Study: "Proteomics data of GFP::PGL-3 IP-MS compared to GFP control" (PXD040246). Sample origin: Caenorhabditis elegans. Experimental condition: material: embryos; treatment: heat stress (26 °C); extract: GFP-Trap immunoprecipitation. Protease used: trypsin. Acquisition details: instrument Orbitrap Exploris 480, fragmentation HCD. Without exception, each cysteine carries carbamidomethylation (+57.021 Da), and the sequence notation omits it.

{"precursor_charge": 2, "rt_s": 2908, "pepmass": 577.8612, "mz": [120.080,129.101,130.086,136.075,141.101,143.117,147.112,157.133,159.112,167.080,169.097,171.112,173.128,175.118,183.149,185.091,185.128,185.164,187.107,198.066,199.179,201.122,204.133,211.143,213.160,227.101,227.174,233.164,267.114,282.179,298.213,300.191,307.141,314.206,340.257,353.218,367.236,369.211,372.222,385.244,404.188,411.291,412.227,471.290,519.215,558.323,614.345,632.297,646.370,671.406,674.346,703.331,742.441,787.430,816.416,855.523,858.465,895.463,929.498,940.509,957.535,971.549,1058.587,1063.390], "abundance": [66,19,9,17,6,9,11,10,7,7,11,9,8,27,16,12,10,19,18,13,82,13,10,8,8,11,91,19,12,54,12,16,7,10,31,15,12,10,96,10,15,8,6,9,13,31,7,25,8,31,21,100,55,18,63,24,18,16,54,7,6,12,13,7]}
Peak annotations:
y1 +K: 147.112
y2 +G: 204.133
y4 +PA: 372.222
y5 +V: 471.290
y6 +S: 558.323
y7 +I: 671.406
y8 +A: 742.441
y9 +L: 855.523
b2 +VS: 187.107
b3 +L: 300.191
y1-H2O: 129.101
y1-NH3: 130.086
b2-H2O: 169.097
b3-H2O: 282.179
a2: 159.112
int LLA: 298.213
int SLL: 314.206
int SLLA: 385.244
Call: VSLLAISVPAGK
Conf.: 0.99
Modified residues: none; Calculated mass: 1153.7071 Da; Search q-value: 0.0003; Protein match: CRAL-TRIO domain-containing protein (CELE_F18A11.2, O01324); Species: Caenorhabditis elegans; Observed mass: 1153.708 Da; Stretches of unproven order: V1-S2, P9-A10